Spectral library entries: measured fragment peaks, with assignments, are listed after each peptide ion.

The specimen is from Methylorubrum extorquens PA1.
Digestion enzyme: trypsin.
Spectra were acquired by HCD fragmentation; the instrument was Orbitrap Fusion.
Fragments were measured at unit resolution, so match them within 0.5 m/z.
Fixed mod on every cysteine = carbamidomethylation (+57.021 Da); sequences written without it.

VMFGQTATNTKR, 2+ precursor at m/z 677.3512
120.19,11 = imm F;129.19,10;147.10,9;155.13,28;
175.08,11 = y1;176.07,5;199.08,6;203.04,60 = a2;
204.13,9;205.11,7;222.15,6;231.08,45 = b2;
232.14,9;247.01,6;251.05,6;260.22,8;
270.00,5;276.07,5;286.09,7;303.27,5 = y2;
317.50,8;333.12,18;341.08,4;348.03,5;
349.13,7;365.86,7;386.29,5 = y3-H2O;387.50,7;
396.10,4;404.08,7;405.28,4;416.14,5;
419.15,20;434.10,6;442.54,11;452.05,8;
459.95,9;461.12,24;463.99,6;470.47,5;
471.52,6;476.48,5;480.09,17;480.70,6;
489.02,40 = y9^2+;523.54,6;532.47,12;535.37,8 = a5;
545.04,11;546.03,11;547.33,7;553.40,26;
554.28,17;561.28,10;562.57,100 = y10^2+;563.37,19;
564.66,7;569.20,7;587.39,11;606.30,5;
610.43,9;619.33,34 = y5;620.44,15 = y5 isotope;628.41,35;
632.15,5;634.54,5;645.78,6;656.64,21;
660.38,22;662.16,9;668.65,14 = prec-H2O^2+;674.53,5;
690.42,15 = y6;691.48,6 = y6 isotope;724.96,5;773.58,8 = y7-H2O;
774.48,7;782.61,12;791.49,46 = y7;792.66,22 = y7 isotope;
793.83,10;795.74,6;799.98,5;815.51,6;
833.53,6;838.49,7;853.78,4;875.44,6;
919.68,14 = y8;920.75,8 = y8 isotope;921.70,5;934.70,4;
959.48,11 = y9-NH3;976.64,29 = y9;977.60,22 = y9 isotope;989.39,5;
1106.68,5 = y10-NH3;1107.71,8;1123.57,27 = y10;1124.59,40
Assignment confidence: 0.99

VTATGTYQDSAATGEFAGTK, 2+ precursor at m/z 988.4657
130.08,17;147.42,17;173.13,19 = a2;201.18,21 = b2;
229.08,16;242.08,19;248.24,15 = y2;248.96,16;
255.16,15;256.23,23;292.13,22;304.62,14;
313.20,24;332.09,15;376.15,21 = y4;389.41,15;
394.32,15;405.13,24;407.26,21;415.35,35;
426.29,20;467.84,21;469.10,15;495.35,27;
518.75,22;523.54,18;531.27,15 = b6;534.37,19;
557.17,18;566.25,18;572.94,17;576.19,19;
585.43,17;596.78,22;625.39,15;633.45,35;
649.32,21;652.60,19;658.33,15;659.48,25;
661.14,17;664.55,27;682.23,25;685.08,29;
688.89,19;703.48,18;706.63,23;709.34,32 = y7;
710.54,28;729.26,27;741.33,15;754.40,28;
756.97,17;761.36,37;762.39,45;771.82,19;
777.99,24;793.76,16;810.50,77 = y8;811.44,23 = y8 isotope;
824.28,21;826.11,31;835.38,20;843.95,19;
852.46,14;854.78,22;857.37,16;860.63,27;
878.59,15;880.10,17;881.50,45 = y9;882.63,22 = y9 isotope;
895.33,20;905.16,17;913.94,15;925.50,17;
926.91,20;931.40,29;952.48,15 = y10;978.37,31;
1008.79,15;1022.48,15;1025.20,16;1037.52,23;
1039.62,31 = y11;1041.61,28;1053.36,15;1054.39,14;
1061.20,29;1110.37,16;1154.58,73 = y12;1155.65,100;
1243.29,18;1260.68,24;1282.68,40 = y13;1283.66,36 = y13 isotope;
1284.54,14;1397.65,27;1555.73,28;1585.78,16 = y16-H2O
Assignment confidence: 0.99

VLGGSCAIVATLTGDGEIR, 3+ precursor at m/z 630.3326
120.17,7;129.15,13;136.15,10;155.15,7;
156.10,9;157.01,10;173.14,8;175.22,15 = y1;
185.22,49 = a2;187.14,11;200.26,8;213.12,18 = b2;
215.11,16;254.15,10;271.20,8 = y2-NH3;288.24,19 = y2;
312.82,9;331.14,7;342.06,7;344.97,7;
392.56,9;396.23,7 = b5-H2O;412.29,7;414.94,13;
416.12,7;429.32,20 = b9^2+;433.08,9;436.32,7;
450.59,8;454.21,11;464.93,18 = b10^2+;471.73,13;
474.27,32 = y4;482.57,7;486.12,14;488.73,12;
496.24,8;506.44,16 = b11-H2O^2+;507.08,7;519.39,8;
530.35,8;532.60,16;548.40,8;554.40,8;
557.29,10;564.19,9;570.40,9;586.73,11;
589.54,12;591.10,22;592.03,11;593.13,8;
595.56,11;599.25,8;600.06,100;603.76,11;
609.09,92;610.12,12;612.58,33;614.51,16;
616.40,7;617.66,19;618.56,15;621.40,8;
623.82,25;624.75,46;626.36,12;637.77,7;
645.29,19 = b7;646.38,78 = y6;647.40,18 = y6 isotope;651.07,8 = b14^2+;
664.55,10;685.76,8;689.35,9;691.16,8;
713.57,9;729.50,9;732.77,9;740.52,14;
742.90,8;747.38,90 = y7;748.36,17 = y7 isotope;749.38,9;
758.36,20 = b8;759.39,15;768.60,8;799.37,10;
829.45,9;856.77,7;857.64,12;860.53,25 = y8;
888.62,7;912.79,10;961.64,11;988.06,10;
1011.72,15;1015.55,8 = y10-NH3;1032.50,17 = y10;1113.68,11
Assignment confidence: 0.99

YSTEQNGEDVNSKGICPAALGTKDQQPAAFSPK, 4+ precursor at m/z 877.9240
129.16,13 = y1-H2O;136.15,35 = imm Y;187.11,9;213.23,10;
223.18,20 = a2;244.11,6 = y2;248.10,7;251.01,9 = b2;
272.12,14;329.08,7;331.15,17 = y3;444.27,7;
446.22,13;453.31,6;481.26,7 = b4;499.47,7;
550.63,7;606.98,8;653.46,8;679.40,16;
688.10,23 = y13^2+;699.82,6;713.41,12;717.50,19 = y7;
723.51,6;729.21,15 = y21^3+;744.78,28;749.93,6;
752.63,7;753.80,19;754.59,7;755.64,7;
757.92,12;774.60,6;780.61,13;785.15,6;
796.36,27 = y23^3+;802.44,11;806.98,18;811.40,67;
812.17,12;815.83,7 = y16^2+;816.77,20;828.57,7 = y8-NH3;
829.46,8 = y24^3+;842.40,7;845.41,10 = y8;862.64,10;
863.93,26 = y17^2+;864.70,35;865.85,8;867.83,25 = y25^3+;
868.60,9;869.23,10;870.81,10;904.55,9;
910.78,28 = y26^3+;923.65,19;924.59,7;929.81,67 = y27^3+;
930.76,12;944.20,30 = y18^2+;945.01,8;954.82,7;
961.79,10;964.76,7;967.87,100 = y28^3+;968.86,19;
973.48,14 = y9;986.14,13;992.72,8;994.53,7;
998.81,12;999.55,7;1000.72,7 = y19^2+;1004.79,80;
1010.45,40 = y29^3+;1011.42,13;1029.10,39 = y20^2+;1030.07,16;
1041.52,12;1047.49,25;1053.41,39 = y30^3+;1076.12,8;
1081.51,22;1084.49,9;1086.94,48 = y31^3+;1087.78,29;
1088.60,16;1089.70,7;1091.32,8;1092.72,8;
1110.49,12;1116.23,24;1137.39,12;1193.78,16 = y23^2+;
1194.73,6;1244.81,7;1374.73,8 = y13;1483.90,8
Assignment confidence: 0.99

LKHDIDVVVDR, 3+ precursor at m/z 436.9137
115.09,15;120.14,9;129.16,21;130.21,10;
136.10,68;143.00,10;147.17,11;157.15,12;
171.39,10;173.17,10;175.12,100 = y1;177.91,8;
187.15,25;191.69,9;194.09,12;195.09,10;
196.06,13;197.03,10;199.18,21;201.05,10;
209.12,12;215.11,9;219.99,8;235.07,8;
257.16,9;266.13,8;270.09,9;273.00,9;
282.08,14;290.18,18 = y2;294.38,9 = y5^2+;295.10,17;
309.51,9;312.73,9;319.02,14;321.16,9;
322.10,20;327.22,11;337.06,30;338.33,18;
345.75,10;346.78,14;354.28,12;358.81,13;
359.89,10;361.58,15;365.28,13;370.31,11;
371.29,11;374.01,15;377.19,10;387.22,42;
389.01,51 = y3;397.64,22;401.21,8;402.37,9;
403.41,11;409.16,17;410.47,9;411.12,12;
413.12,8;414.69,15;418.31,11;422.21,12;
430.35,17;431.21,13;433.37,8;447.11,25;
481.26,9;482.27,19;488.20,58 = y4;489.35,12 = y4 isotope;
494.68,13;503.98,25;505.13,12;510.96,8;
518.73,19;530.34,9;531.53,23;534.39,12 = y9^2+;
539.75,10;541.36,8;549.18,8;552.93,9;
558.30,12;561.27,11;563.02,13;580.31,8;
587.66,21;588.50,14;597.36,24;604.50,9;
606.47,9;623.21,9;628.51,9;631.48,15;
645.69,11;651.33,15;659.43,16;734.37,13
Assignment confidence: 0.99